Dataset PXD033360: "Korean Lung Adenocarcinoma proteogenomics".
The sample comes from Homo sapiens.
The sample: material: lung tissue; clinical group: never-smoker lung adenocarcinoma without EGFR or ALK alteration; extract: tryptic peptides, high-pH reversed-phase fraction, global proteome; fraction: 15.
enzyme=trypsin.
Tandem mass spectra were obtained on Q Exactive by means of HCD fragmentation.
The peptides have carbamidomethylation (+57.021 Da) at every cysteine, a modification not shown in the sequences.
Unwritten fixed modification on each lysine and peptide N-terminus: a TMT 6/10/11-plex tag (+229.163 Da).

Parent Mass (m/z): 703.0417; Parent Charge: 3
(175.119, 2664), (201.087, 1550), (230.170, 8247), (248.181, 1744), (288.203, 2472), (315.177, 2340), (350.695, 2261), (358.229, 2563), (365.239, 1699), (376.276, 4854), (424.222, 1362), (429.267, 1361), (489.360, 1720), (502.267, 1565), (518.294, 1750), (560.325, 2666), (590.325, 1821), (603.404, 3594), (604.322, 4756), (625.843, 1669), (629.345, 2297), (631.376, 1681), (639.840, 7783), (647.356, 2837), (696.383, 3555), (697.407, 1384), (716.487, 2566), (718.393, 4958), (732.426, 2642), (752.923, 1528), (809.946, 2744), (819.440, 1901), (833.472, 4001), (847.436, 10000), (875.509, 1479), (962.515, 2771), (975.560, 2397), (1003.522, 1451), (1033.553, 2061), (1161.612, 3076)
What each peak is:
  175.119 y1+
  288.203 y2+
  518.294 y4+
  631.376 y5+
  732.426 y6+
  833.472 y7+
  962.515 y8+
  1033.553 y9+
  1161.612 y11+
  560.325 b3+
  647.356 b4+
  718.393 b5+
  847.436 b6+
  1003.522 b8+
  629.345 b4-H2O+
  819.440 a6+
  201.087 int(AE)
  230.170 cleaved tag
Best candidate: TTQSAEVGAAETTLTELR
Conf.: very high
Molecular formula: C85[13C]4H152N23[15N]O34 | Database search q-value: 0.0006 | From protein: Keratin, type I cytoskeletal 18 (KRT18, P05783) | Species: Homo sapiens | Neutral mass: 2106.103 Da | Specificity: one end was not made by the enzyme